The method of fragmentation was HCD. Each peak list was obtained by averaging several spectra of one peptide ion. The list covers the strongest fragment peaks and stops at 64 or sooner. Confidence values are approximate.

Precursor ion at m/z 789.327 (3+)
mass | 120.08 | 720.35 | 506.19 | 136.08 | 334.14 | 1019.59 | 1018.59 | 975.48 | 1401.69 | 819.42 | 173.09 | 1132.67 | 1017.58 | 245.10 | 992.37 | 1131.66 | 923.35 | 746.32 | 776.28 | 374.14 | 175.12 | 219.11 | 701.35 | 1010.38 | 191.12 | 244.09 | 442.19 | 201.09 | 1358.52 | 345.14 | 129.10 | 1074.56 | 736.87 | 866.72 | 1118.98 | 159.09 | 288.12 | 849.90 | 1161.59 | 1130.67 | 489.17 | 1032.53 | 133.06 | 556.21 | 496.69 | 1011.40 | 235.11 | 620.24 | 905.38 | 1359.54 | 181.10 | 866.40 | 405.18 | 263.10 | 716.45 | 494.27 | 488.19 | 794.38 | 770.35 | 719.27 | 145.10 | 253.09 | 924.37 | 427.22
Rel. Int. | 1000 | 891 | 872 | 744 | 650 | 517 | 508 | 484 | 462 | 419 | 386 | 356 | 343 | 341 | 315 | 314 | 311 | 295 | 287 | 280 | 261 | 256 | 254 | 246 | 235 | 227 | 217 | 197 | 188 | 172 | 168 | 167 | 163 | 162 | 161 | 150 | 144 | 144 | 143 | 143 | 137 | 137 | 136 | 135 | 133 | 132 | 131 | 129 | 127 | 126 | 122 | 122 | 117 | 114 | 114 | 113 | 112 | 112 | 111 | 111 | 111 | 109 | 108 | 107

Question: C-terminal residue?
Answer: That is asparagine (N).

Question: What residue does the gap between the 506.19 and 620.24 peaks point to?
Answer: The gap equals 114.05 and corresponds to asparagine (N), which has a residue mass of 114.04.

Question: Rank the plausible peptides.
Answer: HDTSDYGFSYGAGLQFNPM[Oxidation]EN
Match probability: 0.99
Lower-ranked matches: none

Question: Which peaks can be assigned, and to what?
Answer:
120.08 → imm. F
133.06 → y1
136.08 → imm. Y
244.09 → y2-H2O
253.09 → b2
345.14 → y3-CH4SO
374.14 → PM[Oxidation]E internal
442.19 → y4-CH4SO
488.19 → y4-H2O
489.17 → y4-NH3
496.69 → b9-H2O++
506.19 → y4
556.21 → b5
620.24 → y5
719.27 → b6
776.28 → b7
923.35 → b8
924.37 → b8 isotope
992.37 → b9-H2O
1010.38 → b9
1011.40 → b9 isotope
1358.52 → b13
1359.54 → b13 isotope

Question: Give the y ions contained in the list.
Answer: y1, y4 and y5.